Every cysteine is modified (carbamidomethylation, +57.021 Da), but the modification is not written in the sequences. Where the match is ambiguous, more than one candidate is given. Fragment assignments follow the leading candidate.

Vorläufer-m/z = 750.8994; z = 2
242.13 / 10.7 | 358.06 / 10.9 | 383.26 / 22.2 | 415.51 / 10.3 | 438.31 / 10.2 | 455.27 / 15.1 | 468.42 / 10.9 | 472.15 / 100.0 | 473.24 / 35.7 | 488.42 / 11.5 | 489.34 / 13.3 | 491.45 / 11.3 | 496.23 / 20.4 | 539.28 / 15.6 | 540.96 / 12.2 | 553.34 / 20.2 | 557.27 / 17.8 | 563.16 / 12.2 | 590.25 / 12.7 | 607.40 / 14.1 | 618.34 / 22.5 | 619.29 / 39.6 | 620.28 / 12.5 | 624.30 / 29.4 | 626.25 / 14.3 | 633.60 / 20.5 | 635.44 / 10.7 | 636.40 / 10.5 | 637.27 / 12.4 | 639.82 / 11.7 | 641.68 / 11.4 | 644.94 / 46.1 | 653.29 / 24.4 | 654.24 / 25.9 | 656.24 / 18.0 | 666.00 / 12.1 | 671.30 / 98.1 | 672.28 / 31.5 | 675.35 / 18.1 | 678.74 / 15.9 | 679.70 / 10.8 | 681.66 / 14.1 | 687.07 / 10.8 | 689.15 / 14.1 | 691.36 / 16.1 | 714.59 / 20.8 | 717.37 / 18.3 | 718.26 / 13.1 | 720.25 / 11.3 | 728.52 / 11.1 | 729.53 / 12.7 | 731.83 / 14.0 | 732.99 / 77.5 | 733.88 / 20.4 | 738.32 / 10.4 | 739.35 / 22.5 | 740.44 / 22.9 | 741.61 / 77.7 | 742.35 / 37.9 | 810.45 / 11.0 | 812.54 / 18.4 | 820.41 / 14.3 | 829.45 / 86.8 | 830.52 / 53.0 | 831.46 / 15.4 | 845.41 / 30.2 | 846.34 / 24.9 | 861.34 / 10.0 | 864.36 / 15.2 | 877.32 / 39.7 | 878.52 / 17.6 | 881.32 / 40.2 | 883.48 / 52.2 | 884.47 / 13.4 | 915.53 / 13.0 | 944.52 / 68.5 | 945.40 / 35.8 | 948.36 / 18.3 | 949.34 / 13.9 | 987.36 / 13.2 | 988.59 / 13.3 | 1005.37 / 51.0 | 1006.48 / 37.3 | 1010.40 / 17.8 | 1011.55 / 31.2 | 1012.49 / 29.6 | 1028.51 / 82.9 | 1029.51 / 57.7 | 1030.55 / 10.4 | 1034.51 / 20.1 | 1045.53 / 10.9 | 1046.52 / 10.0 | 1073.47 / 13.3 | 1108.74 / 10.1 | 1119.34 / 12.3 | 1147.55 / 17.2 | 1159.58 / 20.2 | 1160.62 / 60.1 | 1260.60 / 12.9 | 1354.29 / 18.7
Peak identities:
  590.25 y5
  691.36 y6
  820.41 y7
  877.32 y8
  948.36 y9
  1005.37 y10
  666.00 y13++
  383.26 b4
  496.23 b5
  553.34 b6
  624.30 b7
  810.45 b9
  242.13 a3
  741.61 p-H2O++
  878.52 y8 13C
  949.34 y9 13C
  1006.48 y10 13C
Match: AVVLLGAGETEEANK
Confidence in the match: fairly high
Other possibilities: none
Formula: C64H109N17O24
Calculated monoisotopic mass: 1499.7831 Da
Mass error: +0.7 ppm
Explained intensity: 17%
Backbone bonds with an ion: 8 of 14
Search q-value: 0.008
From protein: EF-hand domain-containing protein (KP509_27G049500, A0A8T2RIB6)
Taxon: Ceratopteris richardii
Order not fixed by the main ion series: A1-V2, V3-L4, E11-K15

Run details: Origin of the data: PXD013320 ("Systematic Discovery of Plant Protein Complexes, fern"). This one is from Ceratopteris richardii. Sample details: run type: fraction series; material: frond extract; extract: native extract, size exclusion chromatography. Digestion enzyme: trypsin. Acquisition was done on Orbitrap Fusion. Fragments were measured at unit resolution, so match them within 0.5 m/z.